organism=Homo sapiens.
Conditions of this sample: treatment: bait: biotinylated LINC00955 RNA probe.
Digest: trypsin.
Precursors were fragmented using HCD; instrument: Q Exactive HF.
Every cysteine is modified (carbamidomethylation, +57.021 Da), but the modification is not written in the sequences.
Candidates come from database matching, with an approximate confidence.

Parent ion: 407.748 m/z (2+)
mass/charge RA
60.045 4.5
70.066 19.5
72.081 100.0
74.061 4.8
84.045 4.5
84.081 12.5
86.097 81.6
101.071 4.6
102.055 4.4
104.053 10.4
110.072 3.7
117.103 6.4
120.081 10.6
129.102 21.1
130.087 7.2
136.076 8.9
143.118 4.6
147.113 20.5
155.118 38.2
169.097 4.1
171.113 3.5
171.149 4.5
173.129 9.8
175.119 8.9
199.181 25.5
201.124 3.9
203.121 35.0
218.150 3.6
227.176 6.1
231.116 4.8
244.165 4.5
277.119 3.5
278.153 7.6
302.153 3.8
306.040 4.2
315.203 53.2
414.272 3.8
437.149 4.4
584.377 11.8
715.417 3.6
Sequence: VMGLVPAK [very strong]
Modified residues: none
Elemental formula: C37H67N9O9S
Calculated mass: 813.4782 Da
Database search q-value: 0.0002
Source protein: Fatty acid synthase (FASN, P49327)
Neutral mass: 813.481 Da
Assigned peaks:
ion	m/z
imm(P)	70.066
imm(V)	72.081
imm(K-NH3)	84.081
imm(L/I)	86.097
imm(M)	104.053
y1-H2O	129.102
y1-NH3	130.087
GL-CO internal	143.118
y1	147.113
PA internal	169.097
GL internal	171.113
y2-NH3	201.124
a2	203.121
y2	218.150
b2	231.116
MGL internal	302.153
y3	315.203
y4	414.272
y6	584.377
y7	715.417